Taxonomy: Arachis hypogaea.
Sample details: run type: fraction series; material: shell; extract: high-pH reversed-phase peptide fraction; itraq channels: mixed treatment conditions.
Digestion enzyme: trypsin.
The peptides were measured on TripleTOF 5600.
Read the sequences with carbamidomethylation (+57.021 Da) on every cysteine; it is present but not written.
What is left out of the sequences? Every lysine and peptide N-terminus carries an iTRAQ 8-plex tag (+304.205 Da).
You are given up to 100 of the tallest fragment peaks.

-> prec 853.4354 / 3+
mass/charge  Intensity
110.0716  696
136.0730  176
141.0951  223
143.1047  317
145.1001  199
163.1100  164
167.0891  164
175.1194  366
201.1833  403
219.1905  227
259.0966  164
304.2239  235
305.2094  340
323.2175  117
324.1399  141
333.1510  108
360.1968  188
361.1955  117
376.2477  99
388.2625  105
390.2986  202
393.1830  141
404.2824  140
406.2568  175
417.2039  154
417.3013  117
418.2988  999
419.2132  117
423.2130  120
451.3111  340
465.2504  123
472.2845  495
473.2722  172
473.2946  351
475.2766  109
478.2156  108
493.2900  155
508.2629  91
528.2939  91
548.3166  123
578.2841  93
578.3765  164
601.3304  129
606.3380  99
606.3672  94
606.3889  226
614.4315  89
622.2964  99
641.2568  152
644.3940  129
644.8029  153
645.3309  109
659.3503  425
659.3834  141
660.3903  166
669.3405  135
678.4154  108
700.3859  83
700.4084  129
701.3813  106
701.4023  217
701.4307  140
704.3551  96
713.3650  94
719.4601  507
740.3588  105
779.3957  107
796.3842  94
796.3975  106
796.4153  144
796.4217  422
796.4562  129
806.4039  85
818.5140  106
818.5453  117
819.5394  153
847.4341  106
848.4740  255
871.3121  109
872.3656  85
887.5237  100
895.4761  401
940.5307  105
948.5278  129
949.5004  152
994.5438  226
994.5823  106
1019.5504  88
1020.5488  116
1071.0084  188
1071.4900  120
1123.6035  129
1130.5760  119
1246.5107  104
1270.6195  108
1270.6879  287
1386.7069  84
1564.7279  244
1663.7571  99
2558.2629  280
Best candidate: LPEGHGYDDFEVVHWLANR (0.99)
Formula: C110[13C]7H168N31[15N]O33
Calculated mass: 2557.2657 Da
Explained intensity: 36%
Bonds covered: 11 of 18
Taxon: Arachis hypogaea
Neutral mass: 2557.284 Da
Stretches of unproven order: P2-E3, H5-G6, Y7-D9, W15-L16, A17-N18
Fragment annotation: y1 (175.1194); y3 (360.1968); y5 (659.3503); y6 (796.4217); y8 (994.5438); y9 (1123.6035); y10 (1270.6879); y13 (1663.7571); y18^2+ (1071.0084); b1 (418.2988); b3 (644.3940); b4 (701.4023); b6 (895.4761); b9^2+ (644.8029); b11 (1564.7279); y6-NH3 (779.3957); b8-H2O^2+ (578.2841); b9-H2O (1270.6195); a1 (390.2986); precursor-H2O^3+ (847.4341); precursor (2558.2629); VHW internal (423.2130); HWLA internal (508.2629); H immonium (110.0716); Y immonium (136.0730)
Further peaks fit a co-eluting peptide: TSILVSEEDEEATFVEPSLR, charge 3, m/z 852.44; its peaks: y4 (472.2845); b2 (493.2900); y5 (601.3304); b4 (719.4601); y9 (1019.5504)